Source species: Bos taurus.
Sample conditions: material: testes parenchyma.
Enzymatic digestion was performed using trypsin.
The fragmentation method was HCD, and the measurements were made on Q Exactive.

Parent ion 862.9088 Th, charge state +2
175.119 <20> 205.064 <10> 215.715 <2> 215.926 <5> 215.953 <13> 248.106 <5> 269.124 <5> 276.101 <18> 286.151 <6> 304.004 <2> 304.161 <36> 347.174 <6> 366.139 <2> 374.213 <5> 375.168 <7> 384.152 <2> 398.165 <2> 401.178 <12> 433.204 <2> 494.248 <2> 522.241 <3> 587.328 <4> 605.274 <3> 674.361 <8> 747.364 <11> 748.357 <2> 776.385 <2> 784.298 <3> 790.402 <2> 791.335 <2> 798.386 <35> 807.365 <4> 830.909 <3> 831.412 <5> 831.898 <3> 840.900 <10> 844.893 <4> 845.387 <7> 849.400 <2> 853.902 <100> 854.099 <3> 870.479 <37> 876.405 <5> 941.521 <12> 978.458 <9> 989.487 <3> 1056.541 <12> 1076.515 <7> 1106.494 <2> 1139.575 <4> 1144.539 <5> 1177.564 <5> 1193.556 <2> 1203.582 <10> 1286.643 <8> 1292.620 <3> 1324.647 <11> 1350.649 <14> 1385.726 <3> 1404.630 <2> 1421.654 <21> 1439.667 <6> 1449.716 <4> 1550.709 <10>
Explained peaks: none made
Peptide: unknown
Observed mass: 1723.803 Da